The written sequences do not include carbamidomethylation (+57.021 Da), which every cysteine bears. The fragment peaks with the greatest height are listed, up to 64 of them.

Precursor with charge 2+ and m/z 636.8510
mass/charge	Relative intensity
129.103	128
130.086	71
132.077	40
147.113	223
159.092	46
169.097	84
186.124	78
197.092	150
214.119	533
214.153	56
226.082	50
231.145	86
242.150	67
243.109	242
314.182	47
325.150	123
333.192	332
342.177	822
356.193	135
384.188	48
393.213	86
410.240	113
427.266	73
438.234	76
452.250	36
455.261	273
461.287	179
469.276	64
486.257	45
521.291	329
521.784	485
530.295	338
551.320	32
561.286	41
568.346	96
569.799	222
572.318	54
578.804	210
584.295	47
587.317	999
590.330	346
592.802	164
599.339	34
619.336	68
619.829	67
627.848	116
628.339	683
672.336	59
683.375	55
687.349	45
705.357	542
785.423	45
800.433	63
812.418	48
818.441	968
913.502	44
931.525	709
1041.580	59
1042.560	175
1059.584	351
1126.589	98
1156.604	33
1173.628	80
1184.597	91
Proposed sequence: VNQLLDEKWK
How sure: very strong
Calculated monoisotopic mass: 1271.6874 Da; Error: +0.0 ppm; Bond coverage: 9 of 9; Residues the ladder does not order: none
Labelled peaks: [(129.103, "y1-H2O+"), (130.086, "y1-NH3+"), (147.113, "y1+"), (159.092, "immonium W"), (186.124, "a2+"), (197.092, "b2-NH3+"), (214.119, "b2+"), (242.150, "int QL"), (243.109, "int NQ"), (314.182, "a3+"), (325.150, "b3-NH3+"), (333.192, "y2+"), (342.177, "b3+"), (356.193, "int NQL"), (427.266, "a4+"), (438.234, "b4-NH3+"), (455.261, "b4+"), (461.287, "y3+"), (469.276, "int NQLL"), (486.257, "int LDEK"), (521.291, "y8-H2O++"), (521.784, "y8-NH3++"), (530.295, "y8++"), (551.320, "b5-NH3+"), (568.346, "b5+"), (572.318, "y4-H2O+"), (578.804, "y9-NH3++"), (587.317, "y9++"), (590.330, "y4+"), (627.848, "prec-H2O++"), (628.339, "prec-NH3++"), (683.375, "b6+"), (687.349, "y5-H2O+"), (705.357, "y5+"), (800.433, "y6-H2O+"), (812.418, "b7+"), (818.441, "y6+"), (931.525, "y7+"), (1041.580, "y8-H2O+"), (1042.560, "y8-NH3+"), (1059.584, "y8+"), (1126.589, "b9+"), (1156.604, "y9-NH3+"), (1173.628, "y9+")]

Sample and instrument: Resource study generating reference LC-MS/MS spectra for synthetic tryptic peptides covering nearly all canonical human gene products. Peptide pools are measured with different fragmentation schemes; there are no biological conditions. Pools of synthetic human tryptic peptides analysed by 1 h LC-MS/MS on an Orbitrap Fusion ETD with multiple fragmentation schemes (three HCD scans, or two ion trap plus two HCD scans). Experimental condition: run type: standard. The experiment used HCD for fragmentation. Sample: chemically synthesised peptides.